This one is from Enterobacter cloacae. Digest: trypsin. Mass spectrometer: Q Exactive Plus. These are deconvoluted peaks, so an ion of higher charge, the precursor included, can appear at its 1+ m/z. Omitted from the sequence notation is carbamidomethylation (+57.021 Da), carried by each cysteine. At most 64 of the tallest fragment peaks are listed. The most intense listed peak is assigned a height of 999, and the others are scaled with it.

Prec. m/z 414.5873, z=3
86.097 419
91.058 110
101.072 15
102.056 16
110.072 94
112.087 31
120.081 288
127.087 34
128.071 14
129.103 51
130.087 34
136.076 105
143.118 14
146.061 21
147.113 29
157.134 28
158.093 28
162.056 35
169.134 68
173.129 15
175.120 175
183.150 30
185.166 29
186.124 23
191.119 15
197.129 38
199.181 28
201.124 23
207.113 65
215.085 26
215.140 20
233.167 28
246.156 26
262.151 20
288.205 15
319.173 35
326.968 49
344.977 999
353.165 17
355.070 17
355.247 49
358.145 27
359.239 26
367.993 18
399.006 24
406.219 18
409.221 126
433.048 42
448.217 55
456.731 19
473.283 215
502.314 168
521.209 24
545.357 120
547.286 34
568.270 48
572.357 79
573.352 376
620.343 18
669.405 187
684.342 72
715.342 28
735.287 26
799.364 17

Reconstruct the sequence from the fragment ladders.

Converting the precursor at m/z 414.5873 (3+) to neutral mass gives 1240.740 Da.

From a start of water plus a proton (19.018), the y ions read from the C-terminal end:
y1 175.120: +156.102 = R
y2 246.156: +71.036 = A
y3 359.239: +113.083 = L/I
y4 473.283: +114.044 = N
y5 572.357: +99.074 = V
y6 669.405: +97.048 = P
Mass difference, last y ion to MH+: 572.34 = an unread stretch

b series, read from the N-terminus, beginning at a proton (1.007):
b(n) 355.247: +354.240 = an unread stretch
b(n) 502.314: +147.067 = F
b(n) 573.352: +71.038 = A

Reading, N- to C-terminus: [354.240]FAPVNLAR (unresolved stretches are given as masses). Each L may be isoleucine.

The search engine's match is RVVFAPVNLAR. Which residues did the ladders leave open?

354.240 = RVV (calculated 354.238)
Total: 1240.740 Da calculated, 1240.740 Da from the precursor.

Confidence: high
Annotated peaks: 86.10 is imm. L/I; 112.09 is imm. R-NH3; 120.08 is imm. F; 158.09 is y1-NH3; 169.13 is PV-CO internal; 175.12 is y1; 197.13 is PV internal; 246.16 is y2; 355.25 is b3; 359.24 is y3; 473.28 is y4; 502.31 is b4; 545.36 is a5; 572.36 is y5; 573.35 is b5; 669.41 is y6